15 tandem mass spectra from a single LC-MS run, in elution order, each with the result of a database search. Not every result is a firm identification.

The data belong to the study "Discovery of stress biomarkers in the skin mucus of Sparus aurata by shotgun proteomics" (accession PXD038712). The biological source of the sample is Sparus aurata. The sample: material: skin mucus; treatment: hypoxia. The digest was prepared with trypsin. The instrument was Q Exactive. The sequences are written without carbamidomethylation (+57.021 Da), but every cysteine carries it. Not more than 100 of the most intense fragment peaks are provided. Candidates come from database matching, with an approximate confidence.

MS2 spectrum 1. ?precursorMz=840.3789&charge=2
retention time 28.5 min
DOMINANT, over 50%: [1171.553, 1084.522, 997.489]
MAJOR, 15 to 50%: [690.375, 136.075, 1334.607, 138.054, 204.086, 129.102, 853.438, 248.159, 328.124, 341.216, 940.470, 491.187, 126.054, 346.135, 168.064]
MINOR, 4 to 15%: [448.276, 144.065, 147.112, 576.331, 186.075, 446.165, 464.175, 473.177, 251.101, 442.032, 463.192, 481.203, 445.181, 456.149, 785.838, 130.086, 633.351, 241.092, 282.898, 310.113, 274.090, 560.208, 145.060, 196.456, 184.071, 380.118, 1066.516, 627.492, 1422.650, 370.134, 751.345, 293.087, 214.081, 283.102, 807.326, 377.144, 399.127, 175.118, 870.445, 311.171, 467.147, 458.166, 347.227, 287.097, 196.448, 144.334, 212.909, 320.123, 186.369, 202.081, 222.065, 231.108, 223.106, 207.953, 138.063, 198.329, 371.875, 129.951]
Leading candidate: unknown

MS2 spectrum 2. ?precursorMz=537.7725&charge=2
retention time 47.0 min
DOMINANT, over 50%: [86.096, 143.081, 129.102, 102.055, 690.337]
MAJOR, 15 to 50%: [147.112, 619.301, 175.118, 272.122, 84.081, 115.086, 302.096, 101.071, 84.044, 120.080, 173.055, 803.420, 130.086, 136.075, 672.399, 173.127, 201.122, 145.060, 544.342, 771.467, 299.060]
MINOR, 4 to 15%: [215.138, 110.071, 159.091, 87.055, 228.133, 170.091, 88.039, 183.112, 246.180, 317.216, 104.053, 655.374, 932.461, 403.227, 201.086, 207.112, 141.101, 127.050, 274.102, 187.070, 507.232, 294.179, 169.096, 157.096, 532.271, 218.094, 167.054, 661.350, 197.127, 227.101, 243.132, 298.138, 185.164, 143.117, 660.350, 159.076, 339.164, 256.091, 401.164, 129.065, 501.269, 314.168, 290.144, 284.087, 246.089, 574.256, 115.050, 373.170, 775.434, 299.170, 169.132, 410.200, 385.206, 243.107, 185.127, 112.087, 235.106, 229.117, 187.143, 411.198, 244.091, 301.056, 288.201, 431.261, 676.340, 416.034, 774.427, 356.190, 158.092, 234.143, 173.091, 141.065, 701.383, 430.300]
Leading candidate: none found

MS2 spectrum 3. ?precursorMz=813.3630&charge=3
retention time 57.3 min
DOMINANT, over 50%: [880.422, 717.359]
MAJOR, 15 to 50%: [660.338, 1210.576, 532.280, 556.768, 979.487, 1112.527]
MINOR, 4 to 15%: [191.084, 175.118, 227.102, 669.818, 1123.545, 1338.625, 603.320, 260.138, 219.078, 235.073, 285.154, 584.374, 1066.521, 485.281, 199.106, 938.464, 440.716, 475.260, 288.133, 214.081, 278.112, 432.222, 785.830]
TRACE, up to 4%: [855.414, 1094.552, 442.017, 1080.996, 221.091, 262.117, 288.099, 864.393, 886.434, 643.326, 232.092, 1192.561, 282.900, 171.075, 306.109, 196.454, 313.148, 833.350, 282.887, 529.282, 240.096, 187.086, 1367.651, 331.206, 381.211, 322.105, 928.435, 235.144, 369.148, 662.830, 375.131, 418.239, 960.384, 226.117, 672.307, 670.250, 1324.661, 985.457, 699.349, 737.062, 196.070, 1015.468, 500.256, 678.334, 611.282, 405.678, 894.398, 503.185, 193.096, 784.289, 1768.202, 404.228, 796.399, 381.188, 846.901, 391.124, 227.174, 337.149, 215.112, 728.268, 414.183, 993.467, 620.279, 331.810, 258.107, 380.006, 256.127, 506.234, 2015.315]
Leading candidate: no reliable match

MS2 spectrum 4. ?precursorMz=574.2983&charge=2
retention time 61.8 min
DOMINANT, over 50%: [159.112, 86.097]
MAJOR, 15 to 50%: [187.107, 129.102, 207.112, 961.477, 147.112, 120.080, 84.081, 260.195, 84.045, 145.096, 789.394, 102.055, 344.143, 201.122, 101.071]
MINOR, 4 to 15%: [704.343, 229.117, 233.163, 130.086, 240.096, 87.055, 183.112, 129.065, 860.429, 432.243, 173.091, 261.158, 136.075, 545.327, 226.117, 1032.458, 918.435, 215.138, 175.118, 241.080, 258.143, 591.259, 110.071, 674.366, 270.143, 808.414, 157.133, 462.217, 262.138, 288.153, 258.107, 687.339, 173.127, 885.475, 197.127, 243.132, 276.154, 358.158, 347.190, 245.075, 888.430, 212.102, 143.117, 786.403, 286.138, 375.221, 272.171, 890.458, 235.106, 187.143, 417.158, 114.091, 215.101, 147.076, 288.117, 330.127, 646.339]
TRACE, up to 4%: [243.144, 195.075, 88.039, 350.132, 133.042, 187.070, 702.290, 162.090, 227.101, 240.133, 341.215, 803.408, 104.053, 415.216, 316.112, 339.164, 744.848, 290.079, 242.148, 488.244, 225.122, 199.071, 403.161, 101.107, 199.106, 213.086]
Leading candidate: none found
Seems to contain ions of: LDDVLEDAEK, 2+, precursor 573.78. Ions: y1 = 147.112, b2 = 229.117, y2 = 276.154, b3 = 344.143, y3 = 347.190, y4 = 462.217, y5 = 591.259, y6 = 704.343, y8 = 918.435

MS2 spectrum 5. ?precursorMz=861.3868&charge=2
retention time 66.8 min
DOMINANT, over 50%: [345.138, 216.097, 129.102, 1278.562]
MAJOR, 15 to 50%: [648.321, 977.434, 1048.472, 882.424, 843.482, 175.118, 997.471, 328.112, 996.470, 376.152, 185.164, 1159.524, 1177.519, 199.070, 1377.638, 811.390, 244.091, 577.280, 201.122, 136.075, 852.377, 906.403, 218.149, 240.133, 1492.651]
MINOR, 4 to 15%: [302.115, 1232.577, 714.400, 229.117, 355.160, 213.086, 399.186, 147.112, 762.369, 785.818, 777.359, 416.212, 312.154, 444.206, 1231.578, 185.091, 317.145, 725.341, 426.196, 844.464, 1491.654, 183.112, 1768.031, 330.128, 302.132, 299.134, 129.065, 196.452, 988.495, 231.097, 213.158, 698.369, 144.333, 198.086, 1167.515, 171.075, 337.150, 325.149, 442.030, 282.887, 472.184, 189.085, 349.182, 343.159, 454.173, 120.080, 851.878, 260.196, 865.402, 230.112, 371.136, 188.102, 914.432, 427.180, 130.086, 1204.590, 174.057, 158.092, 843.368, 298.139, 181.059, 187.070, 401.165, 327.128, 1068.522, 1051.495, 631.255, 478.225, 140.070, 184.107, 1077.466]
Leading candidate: unknown

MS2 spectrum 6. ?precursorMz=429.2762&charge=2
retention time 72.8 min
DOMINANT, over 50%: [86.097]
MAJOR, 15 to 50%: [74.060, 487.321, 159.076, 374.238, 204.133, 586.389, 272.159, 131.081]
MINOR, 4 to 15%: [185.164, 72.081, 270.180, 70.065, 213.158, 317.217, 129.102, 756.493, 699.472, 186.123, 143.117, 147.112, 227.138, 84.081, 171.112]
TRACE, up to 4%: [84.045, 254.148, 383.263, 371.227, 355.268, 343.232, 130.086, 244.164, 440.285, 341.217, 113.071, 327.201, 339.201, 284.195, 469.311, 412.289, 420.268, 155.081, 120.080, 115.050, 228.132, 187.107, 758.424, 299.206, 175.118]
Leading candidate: ATVVLNIK (medium)
Ions assigned: Imm-V = 72.081, Imm-T = 74.060, Imm-K-NH3 = 84.081, Imm-L/I = 86.097, y1-H2O = 129.102, y1-NH3 = 130.086, y1 = 147.112, b2-H2O = 155.081, internal VL-CO = 185.164, internal VL = 213.158, internal LN = 228.132, y4++ = 244.164, b3-H2O = 254.148, b3 = 272.159, internal VLN = 327.201, internal LNI = 341.217, y6++ = 343.232, b4 = 371.227, y3 = 374.238, parent-H2O++ = 420.268, internal VLNI = 440.285, y4-H2O = 469.311, y4 = 487.321, y5 = 586.389

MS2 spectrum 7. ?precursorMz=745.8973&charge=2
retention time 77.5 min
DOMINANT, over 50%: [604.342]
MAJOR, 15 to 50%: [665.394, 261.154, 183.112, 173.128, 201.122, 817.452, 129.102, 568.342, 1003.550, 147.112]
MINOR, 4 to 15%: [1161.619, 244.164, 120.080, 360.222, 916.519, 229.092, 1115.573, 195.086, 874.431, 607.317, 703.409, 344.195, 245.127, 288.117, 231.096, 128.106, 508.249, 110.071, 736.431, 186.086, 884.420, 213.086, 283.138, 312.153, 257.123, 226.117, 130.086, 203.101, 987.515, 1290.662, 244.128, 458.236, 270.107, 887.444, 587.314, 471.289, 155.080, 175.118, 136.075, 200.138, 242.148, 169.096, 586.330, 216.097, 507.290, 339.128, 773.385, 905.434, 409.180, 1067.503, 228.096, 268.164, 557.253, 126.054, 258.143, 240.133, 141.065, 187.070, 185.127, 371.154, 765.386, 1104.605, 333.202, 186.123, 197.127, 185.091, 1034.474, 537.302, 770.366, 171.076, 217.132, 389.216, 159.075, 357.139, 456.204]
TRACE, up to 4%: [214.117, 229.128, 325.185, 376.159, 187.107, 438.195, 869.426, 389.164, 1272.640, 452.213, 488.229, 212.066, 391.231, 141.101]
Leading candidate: unidentified
Seems to contain ions of: GHVDVVSASSAGPANFAPPPVQK, 3+, precursor 744.72. Ions: y1 = 147.112, b2 = 195.086, b4 = 409.180, y4 = 471.289, b5 = 508.249, y5 = 568.342, b6 = 607.317, y6 = 665.394, y7 = 736.431, b8 = 765.386

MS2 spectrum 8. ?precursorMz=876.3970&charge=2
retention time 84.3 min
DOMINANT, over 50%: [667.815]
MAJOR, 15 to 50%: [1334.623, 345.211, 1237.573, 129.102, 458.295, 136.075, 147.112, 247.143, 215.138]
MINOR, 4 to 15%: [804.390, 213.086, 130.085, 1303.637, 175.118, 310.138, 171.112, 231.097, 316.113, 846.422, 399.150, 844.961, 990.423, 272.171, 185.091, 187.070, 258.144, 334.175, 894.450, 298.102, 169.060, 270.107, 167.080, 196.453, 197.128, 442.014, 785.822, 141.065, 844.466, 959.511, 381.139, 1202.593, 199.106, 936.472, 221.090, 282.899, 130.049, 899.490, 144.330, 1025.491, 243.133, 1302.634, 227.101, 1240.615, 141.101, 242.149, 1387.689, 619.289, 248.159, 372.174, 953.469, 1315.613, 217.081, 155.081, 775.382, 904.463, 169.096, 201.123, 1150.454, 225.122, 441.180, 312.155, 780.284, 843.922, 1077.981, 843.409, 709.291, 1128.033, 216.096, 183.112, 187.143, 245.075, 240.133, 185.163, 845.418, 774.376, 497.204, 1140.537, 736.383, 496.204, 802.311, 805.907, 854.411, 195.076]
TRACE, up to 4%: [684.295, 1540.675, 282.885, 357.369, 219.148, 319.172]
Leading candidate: none found

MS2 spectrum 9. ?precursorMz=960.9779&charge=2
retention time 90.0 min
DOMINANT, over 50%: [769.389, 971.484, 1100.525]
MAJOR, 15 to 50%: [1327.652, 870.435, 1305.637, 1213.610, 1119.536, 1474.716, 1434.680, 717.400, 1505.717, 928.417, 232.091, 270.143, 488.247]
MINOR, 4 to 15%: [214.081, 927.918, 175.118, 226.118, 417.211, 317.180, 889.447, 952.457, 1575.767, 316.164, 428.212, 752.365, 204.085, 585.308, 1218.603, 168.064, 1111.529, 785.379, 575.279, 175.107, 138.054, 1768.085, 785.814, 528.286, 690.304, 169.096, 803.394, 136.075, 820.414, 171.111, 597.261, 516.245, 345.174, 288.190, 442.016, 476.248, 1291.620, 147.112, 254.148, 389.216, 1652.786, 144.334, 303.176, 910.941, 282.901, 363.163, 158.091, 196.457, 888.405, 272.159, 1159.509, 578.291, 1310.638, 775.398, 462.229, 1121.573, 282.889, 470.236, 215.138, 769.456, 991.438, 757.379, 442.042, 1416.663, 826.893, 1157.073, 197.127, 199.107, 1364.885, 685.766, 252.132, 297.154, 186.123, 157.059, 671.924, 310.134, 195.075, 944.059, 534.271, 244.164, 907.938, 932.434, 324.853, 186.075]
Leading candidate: SSGLTFNLETTPSGPQQR isolated at M+1 (fairly high)
Modified residues: none
Formula: C81H130N24O30
Ions assigned: b2-H2O = 157.059, y1-NH3 = 158.091, internal GL = 171.111, y1 = 175.118, internal LT-H2O = 197.127, internal TP = 199.107, b3-H2O = 214.081, internal LT = 215.138, internal PQ = 226.118, b3 = 232.091, internal GLT-H2O = 254.148, internal GLT = 272.159, y2 = 303.176, a4 = 317.180, b4 = 345.174, internal TFN = 363.163, b5-H2O = 428.212, internal LTFN = 476.248, y4 = 528.286, b6-H2O = 575.279, y5 = 585.308, b7-NH3 = 690.304, y7-NH3 = 752.365, y7 = 769.389, b8-NH3 = 803.394, b8 = 820.414, y8 = 870.435, b9-NH3 = 932.434, y9 = 971.484, y10 = 1100.525, y11 = 1213.610, y12 = 1327.652, y13 = 1474.716, y14 = 1575.767

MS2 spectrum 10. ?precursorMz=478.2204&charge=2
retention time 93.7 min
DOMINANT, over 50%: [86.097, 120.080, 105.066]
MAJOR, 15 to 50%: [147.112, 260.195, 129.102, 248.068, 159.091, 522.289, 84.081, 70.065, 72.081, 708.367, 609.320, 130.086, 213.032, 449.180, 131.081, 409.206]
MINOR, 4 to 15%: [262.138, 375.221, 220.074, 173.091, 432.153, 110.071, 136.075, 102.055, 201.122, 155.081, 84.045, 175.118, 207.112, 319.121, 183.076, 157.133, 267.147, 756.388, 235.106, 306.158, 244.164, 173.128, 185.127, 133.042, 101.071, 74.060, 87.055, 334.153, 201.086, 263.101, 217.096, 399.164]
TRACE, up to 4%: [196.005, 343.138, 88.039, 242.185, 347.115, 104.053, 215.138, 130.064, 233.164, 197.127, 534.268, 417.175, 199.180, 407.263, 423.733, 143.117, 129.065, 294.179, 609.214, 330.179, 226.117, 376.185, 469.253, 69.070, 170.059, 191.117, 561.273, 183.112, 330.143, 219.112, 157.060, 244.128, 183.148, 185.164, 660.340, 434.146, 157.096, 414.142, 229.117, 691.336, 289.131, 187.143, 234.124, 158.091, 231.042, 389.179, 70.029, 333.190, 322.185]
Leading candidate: SCWFDIK (medium)
Ions assigned: Imm-K-NH3 = 84.081, Imm-L/I = 86.097, Imm-D = 88.039, Imm-F = 120.080, y1-H2O = 129.102, y1-NH3 = 130.086, Imm-C(cam) = 133.042, y1 = 147.112, Imm-W = 159.091, internal DI-CO = 201.122, a2 = 220.074, internal DI = 229.117, internal FD-CO = 235.106, y2-H2O = 242.185, b2 = 248.068, y2 = 260.195, internal FD = 263.101, internal WF-CO = 306.158, internal CW-CO = 319.121, internal WF = 334.153, internal CW = 347.115, y3 = 375.221, internal FDI = 376.185, b3 = 434.146, internal WFD = 449.180, y4 = 522.289, y5-NH3 = 691.336, y5 = 708.367

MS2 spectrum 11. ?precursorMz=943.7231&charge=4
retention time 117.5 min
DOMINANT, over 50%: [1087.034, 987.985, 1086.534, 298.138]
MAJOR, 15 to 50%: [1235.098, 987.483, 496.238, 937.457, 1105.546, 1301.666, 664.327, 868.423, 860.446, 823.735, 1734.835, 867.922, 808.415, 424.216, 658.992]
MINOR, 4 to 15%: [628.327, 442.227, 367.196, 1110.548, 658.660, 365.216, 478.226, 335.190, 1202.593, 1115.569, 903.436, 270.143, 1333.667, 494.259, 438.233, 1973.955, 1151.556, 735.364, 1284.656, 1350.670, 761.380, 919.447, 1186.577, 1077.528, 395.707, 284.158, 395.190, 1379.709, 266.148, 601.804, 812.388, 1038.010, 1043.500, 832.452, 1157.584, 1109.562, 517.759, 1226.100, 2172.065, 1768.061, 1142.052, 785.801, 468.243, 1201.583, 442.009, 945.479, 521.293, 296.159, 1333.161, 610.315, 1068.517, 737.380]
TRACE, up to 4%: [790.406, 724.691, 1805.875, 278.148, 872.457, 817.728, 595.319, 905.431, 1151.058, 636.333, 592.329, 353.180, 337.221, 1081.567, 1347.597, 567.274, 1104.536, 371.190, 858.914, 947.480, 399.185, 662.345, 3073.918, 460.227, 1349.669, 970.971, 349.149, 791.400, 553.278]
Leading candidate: not identified

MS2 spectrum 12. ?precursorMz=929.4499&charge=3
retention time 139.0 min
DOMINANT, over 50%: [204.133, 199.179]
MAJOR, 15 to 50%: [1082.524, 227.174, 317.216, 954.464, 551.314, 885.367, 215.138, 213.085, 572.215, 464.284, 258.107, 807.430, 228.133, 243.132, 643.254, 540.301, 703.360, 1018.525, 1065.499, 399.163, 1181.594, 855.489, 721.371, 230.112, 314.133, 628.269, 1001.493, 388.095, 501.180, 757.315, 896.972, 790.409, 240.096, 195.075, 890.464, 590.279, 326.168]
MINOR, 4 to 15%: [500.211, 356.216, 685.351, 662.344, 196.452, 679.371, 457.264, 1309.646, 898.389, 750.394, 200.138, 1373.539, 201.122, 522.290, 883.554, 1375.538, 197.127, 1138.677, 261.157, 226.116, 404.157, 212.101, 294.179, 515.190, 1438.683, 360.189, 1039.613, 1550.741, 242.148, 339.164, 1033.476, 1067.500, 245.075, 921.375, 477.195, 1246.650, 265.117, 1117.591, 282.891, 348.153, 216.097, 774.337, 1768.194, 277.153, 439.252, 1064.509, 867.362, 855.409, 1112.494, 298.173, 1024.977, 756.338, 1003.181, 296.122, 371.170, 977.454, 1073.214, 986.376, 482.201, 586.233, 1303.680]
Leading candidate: unassigned

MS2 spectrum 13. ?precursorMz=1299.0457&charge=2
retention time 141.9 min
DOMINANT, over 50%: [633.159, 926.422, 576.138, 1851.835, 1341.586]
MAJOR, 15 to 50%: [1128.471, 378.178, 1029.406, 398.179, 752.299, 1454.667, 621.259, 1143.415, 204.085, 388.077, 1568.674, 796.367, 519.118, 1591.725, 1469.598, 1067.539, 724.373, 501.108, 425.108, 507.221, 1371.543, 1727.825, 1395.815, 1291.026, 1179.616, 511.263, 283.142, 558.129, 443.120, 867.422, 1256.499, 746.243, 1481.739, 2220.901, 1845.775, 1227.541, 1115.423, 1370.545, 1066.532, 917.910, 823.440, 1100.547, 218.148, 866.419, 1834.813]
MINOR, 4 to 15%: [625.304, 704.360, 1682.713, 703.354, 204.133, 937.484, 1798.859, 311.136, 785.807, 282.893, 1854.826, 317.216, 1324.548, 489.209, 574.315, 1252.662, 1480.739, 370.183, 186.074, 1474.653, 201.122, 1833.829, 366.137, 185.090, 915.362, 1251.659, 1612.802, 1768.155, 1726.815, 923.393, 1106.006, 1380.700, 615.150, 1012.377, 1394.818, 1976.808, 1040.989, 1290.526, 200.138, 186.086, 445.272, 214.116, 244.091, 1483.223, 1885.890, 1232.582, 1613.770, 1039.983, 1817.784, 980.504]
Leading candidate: no reliable match

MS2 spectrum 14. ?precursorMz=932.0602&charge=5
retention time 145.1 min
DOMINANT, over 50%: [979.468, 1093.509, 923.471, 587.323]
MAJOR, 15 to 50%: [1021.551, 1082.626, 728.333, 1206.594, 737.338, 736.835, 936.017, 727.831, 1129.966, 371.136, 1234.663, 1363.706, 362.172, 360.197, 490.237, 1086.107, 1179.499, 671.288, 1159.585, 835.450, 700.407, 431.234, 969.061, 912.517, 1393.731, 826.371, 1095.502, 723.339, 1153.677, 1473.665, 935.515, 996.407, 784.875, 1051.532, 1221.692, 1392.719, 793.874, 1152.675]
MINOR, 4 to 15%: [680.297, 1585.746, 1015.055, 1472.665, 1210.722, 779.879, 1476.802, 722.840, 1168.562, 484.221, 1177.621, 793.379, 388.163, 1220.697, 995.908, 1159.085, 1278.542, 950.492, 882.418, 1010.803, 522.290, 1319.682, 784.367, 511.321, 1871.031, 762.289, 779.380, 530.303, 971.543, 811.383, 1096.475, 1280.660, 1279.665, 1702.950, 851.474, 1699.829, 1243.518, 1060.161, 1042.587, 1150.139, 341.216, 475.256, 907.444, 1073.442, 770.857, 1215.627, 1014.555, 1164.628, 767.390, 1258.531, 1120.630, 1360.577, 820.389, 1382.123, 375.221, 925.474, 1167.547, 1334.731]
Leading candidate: unassigned

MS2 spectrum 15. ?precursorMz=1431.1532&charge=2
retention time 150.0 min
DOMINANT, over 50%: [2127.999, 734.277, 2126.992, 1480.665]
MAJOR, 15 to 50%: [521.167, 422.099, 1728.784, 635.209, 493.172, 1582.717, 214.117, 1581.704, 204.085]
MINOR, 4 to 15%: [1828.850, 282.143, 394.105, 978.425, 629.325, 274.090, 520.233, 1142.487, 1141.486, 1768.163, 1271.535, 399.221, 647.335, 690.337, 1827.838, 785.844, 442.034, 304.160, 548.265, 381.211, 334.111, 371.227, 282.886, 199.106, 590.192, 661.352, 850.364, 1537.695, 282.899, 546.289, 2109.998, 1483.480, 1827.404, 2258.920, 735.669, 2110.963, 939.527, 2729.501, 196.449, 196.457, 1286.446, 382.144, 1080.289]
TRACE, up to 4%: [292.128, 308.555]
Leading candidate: no confident match